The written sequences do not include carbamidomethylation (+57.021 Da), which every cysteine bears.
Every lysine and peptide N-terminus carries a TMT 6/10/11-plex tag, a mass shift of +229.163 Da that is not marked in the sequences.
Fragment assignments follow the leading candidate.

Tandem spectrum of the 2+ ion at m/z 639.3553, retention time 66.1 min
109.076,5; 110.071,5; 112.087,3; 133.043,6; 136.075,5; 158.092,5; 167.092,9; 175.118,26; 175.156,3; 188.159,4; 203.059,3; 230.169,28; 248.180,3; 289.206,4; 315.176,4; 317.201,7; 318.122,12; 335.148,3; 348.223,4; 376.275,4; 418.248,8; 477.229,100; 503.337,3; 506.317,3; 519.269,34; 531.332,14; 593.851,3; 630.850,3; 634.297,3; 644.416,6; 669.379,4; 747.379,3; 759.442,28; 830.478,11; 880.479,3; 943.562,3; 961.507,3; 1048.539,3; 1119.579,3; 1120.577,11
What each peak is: 112.087: immonium R-NH3 | 133.043: immonium C(cam) | 158.092: y_1-NH3 | 175.118: y_1 | 230.169: intact tag | 289.206: a_1 | 317.201: b_1 | 318.122: y_2-NH3 | 335.148: y_2 | 418.248: b_2 | 503.337: a_3 | 519.269: y_4 | 531.332: b_3 | 634.297: y_5 | 644.416: b_4 | 747.379: y_6 | 759.442: b_5 | 830.478: b_6 | 943.562: b_7 | 961.507: y_8
Ranked matches:
- STLIDALCR, probability 99%
Modified residues: only the fixed ones; Precursor mass error: -4.0 ppm; Explained intensity: 54%; Backbone bonds with an ion: 8 of 8; Protein: Tripeptidyl-peptidase 2 (Tpp2, Q64514); Location: 1131-1139; Protein's organism: Mus musculus

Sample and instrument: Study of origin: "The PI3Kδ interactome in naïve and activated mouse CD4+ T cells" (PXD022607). The sample comes from Mus musculus. Sample details: material: CD4+ T cell blasts; extract: streptavidin affinity purification; mixed: p110δ-AviTag vs control pull-down, unstimulated vs TCR-stimulated. Digestion: trypsin. Fragmentation: HCD; instrument: Q Exactive Plus.